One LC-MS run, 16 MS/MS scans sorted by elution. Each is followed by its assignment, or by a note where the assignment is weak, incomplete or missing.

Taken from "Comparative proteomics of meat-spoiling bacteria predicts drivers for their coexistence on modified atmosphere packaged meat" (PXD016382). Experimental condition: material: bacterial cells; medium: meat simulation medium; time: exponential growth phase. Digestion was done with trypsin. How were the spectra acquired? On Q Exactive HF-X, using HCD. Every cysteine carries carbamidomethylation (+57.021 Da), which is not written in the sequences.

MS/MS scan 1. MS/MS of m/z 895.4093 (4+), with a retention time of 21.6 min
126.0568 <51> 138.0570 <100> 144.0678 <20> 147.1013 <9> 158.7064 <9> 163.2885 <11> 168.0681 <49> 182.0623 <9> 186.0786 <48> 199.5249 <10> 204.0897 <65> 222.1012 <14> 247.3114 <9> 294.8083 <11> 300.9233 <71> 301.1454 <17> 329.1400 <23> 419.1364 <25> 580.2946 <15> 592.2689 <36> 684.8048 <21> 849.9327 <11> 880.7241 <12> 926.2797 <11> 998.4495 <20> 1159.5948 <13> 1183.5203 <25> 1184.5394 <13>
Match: not identified

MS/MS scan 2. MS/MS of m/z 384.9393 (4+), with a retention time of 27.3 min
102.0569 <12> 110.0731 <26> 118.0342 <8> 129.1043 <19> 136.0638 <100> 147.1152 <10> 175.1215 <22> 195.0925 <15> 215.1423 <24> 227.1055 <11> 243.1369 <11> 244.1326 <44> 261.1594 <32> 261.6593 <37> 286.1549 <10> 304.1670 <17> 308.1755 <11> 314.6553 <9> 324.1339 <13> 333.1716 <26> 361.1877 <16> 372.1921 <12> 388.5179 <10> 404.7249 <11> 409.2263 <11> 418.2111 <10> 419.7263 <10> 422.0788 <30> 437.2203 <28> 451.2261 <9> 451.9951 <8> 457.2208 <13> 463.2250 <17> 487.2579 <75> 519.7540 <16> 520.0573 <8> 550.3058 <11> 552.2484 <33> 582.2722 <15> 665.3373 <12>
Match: unknown

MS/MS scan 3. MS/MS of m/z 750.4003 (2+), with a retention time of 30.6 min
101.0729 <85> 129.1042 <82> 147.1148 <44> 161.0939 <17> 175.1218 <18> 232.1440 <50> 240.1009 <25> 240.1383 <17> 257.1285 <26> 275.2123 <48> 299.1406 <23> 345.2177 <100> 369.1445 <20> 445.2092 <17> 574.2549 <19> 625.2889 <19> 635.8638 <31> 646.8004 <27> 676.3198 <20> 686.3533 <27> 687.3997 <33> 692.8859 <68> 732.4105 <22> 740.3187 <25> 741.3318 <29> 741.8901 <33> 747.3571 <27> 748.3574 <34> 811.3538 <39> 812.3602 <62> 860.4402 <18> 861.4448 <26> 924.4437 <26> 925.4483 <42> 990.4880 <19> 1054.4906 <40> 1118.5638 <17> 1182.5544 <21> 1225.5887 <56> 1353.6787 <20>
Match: DNPELREEIEKK
Probability: 85%
Fragment assignments:
129.10: y1-H2O
147.11: y1
275.21: y2
299.14: a3
635.86: y10²⁺
692.89: y11²⁺
741.89: parent-NH3²⁺
1225.59: b10
1353.68: b11
Probable co-eluting peptide: TSQQELADM[+15.9949]M[+15.9949]VGR, charge 2, m/z 749.35; its peaks: y1 175.12, y2 232.14, b4 445.21, b5 574.25, y5 625.29, y6 740.32, y7 811.35, y8 924.44

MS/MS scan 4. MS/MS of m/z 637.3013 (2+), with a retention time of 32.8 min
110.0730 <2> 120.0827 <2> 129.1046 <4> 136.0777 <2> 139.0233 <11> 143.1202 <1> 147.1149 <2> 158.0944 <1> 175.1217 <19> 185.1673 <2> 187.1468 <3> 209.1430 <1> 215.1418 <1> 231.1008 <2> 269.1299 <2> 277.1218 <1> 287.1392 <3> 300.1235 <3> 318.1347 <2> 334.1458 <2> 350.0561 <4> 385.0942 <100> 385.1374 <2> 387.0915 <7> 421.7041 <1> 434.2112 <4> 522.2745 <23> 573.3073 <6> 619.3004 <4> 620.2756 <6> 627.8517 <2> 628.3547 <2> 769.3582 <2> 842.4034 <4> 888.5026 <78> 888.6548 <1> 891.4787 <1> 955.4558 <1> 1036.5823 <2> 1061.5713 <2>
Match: no reliable match

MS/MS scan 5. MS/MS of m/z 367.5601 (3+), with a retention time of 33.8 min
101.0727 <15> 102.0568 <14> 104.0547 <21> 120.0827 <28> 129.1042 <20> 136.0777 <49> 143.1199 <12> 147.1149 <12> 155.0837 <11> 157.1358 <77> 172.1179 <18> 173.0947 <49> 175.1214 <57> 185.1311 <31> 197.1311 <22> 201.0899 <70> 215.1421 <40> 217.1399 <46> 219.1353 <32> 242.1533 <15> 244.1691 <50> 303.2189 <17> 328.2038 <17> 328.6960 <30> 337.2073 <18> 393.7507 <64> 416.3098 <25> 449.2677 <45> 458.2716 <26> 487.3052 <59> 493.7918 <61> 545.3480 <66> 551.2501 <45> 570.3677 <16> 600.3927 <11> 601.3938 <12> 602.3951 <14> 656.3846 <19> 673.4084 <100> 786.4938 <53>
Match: no peptide assigned

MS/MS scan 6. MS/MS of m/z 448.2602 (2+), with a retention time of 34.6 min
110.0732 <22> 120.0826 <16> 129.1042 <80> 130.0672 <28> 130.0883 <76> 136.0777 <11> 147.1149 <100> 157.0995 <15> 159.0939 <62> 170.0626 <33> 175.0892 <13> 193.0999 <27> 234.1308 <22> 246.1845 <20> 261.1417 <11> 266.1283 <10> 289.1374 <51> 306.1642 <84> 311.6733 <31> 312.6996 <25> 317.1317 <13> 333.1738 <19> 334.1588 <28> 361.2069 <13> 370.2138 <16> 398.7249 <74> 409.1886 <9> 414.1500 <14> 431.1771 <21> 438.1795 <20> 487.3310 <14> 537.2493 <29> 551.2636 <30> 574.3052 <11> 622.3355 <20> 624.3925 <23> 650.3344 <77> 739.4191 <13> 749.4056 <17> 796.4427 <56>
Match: unassigned

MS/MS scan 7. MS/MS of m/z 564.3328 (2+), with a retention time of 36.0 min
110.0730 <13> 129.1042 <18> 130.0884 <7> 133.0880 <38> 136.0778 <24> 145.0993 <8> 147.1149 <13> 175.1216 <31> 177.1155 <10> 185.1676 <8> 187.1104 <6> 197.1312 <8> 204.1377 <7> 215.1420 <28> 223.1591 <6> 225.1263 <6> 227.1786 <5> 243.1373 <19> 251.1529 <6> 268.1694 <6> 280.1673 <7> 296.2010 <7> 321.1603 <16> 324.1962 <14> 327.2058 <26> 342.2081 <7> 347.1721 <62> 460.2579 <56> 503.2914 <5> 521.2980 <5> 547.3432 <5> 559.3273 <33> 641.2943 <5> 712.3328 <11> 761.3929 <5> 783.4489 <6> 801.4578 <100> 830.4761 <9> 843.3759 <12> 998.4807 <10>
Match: unknown

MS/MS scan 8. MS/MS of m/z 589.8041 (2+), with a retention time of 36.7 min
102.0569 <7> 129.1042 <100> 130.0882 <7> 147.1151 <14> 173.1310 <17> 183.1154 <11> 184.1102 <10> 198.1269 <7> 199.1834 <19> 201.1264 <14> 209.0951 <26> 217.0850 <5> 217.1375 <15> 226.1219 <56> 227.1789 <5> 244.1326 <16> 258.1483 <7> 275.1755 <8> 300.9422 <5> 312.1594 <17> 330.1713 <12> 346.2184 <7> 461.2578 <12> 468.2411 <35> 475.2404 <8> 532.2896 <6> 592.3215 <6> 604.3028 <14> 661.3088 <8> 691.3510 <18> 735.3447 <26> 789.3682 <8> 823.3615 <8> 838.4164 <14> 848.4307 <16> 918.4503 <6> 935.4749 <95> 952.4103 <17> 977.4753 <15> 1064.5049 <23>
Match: DKPFTEWQK
Probability: 99%
Fragment assignments:
102.06: imm(E)
129.10: y1-H2O
130.09: y1-NH3
147.12: y1
226.12: b2-H2O
244.13: b2
258.15: y2-NH3
275.18: y2
461.26: y3
468.24: y7²⁺
532.29: y8²⁺
661.31: int. PFTEW
691.35: y5
789.37: int. PFTEWQ
838.42: y6
918.45: y7-NH3
935.47: y7

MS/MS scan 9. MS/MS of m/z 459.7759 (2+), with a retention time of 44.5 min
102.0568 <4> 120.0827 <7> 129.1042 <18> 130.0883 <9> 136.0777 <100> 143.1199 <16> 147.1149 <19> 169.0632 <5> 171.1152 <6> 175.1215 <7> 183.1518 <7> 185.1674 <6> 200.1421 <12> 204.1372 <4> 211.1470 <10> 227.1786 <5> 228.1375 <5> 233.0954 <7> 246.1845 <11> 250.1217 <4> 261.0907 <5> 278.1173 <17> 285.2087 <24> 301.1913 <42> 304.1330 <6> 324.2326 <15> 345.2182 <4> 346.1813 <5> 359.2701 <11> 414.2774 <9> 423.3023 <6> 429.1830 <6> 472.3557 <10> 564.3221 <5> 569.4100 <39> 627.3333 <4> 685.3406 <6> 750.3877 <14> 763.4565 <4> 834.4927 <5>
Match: EGYPLLVK
Probability: 95%
Fragment assignments:
102.06: a1
129.10: y1-H2O
130.09: y1-NH3
136.08: imm(Y)
147.11: y1
169.06: b2-H2O
183.15: int. PL-CO
211.15: int. PL
227.18: int. LL
246.18: y2
285.21: y5²⁺
324.23: int. PLL
359.27: y3
423.30: int. PLLV
429.18: b4-H2O
472.36: y4
569.41: y5

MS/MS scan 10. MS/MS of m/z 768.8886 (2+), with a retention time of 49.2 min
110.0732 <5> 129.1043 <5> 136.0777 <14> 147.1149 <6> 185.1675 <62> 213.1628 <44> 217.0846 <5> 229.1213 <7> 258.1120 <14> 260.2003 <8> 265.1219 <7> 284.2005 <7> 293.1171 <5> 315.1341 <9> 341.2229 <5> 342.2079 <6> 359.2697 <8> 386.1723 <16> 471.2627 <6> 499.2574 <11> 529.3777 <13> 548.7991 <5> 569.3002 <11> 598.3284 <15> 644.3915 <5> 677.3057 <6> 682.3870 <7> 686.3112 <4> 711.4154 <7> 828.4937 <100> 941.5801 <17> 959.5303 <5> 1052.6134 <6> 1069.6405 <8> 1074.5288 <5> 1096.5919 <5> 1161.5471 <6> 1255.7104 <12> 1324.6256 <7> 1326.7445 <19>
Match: LVYSSFNYSSLEK
Probability: 65%
Fragment assignments:
129.10: y1-H2O
136.08: imm(Y)
147.11: y1
185.17: a2
213.16: b2
1074.53: y9
1324.63: y11

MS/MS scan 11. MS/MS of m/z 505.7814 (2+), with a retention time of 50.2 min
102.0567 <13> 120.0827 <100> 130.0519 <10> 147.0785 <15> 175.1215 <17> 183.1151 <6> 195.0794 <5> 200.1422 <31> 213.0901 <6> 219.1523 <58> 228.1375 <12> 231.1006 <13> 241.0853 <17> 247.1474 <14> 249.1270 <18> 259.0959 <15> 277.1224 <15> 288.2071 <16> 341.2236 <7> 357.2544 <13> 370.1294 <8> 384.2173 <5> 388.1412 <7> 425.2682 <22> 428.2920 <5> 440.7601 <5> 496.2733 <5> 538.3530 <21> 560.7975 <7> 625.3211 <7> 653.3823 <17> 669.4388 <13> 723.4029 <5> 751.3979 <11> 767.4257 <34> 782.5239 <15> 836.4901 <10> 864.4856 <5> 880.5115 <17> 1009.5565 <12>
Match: unidentified

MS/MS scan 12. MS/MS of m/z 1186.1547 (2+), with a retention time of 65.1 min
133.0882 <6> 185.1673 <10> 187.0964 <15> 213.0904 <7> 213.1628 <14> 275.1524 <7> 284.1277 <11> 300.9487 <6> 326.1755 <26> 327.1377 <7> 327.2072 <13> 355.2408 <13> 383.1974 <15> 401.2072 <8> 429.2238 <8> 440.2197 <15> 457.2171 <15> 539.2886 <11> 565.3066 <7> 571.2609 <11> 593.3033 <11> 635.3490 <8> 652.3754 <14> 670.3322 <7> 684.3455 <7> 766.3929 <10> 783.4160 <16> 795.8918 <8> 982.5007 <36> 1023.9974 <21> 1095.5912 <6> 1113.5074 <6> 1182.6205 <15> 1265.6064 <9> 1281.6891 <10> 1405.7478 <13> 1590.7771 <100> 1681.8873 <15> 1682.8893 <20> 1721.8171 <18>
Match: no peptide assigned

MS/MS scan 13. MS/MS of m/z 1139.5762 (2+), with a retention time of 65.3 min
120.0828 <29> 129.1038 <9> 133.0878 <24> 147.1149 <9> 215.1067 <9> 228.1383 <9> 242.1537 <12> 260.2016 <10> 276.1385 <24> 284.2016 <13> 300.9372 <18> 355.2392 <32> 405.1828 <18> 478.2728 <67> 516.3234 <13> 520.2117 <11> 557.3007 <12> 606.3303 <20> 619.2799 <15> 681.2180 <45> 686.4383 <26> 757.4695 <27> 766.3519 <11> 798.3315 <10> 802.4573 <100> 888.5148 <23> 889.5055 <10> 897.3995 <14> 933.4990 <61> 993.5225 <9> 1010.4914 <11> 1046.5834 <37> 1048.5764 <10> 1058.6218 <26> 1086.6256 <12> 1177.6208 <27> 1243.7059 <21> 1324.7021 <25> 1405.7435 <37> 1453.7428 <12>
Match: unknown

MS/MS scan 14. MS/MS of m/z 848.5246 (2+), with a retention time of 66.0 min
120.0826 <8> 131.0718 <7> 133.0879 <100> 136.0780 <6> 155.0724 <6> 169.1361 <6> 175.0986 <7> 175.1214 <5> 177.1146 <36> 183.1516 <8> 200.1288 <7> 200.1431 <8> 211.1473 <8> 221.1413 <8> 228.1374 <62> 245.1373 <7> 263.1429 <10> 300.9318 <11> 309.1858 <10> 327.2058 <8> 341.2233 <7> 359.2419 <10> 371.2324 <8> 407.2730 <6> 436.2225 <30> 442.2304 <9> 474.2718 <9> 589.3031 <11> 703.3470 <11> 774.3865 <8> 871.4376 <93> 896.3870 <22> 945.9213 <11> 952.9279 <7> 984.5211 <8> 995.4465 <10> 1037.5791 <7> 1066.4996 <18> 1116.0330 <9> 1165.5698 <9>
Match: no reliable match

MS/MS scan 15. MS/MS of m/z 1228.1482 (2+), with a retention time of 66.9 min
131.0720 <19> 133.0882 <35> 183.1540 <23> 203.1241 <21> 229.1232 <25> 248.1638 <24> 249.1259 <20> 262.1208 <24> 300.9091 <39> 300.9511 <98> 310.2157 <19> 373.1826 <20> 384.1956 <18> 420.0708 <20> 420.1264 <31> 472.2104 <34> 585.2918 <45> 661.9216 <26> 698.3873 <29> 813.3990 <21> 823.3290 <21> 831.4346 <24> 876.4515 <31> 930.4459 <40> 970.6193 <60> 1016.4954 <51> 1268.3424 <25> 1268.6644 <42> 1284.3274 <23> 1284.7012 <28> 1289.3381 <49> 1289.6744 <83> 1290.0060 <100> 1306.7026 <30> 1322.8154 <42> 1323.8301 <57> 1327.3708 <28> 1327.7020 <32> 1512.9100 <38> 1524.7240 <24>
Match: no peptide assigned

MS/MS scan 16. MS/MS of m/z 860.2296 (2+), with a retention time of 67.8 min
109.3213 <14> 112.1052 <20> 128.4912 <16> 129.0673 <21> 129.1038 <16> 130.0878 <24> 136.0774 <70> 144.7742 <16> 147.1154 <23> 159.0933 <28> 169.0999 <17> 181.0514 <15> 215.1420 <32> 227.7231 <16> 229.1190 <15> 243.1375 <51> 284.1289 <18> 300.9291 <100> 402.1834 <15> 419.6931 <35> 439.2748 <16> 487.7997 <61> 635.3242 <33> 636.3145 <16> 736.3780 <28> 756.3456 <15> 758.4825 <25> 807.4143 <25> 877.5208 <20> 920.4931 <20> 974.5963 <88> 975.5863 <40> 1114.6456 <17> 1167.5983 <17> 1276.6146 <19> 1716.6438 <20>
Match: unassigned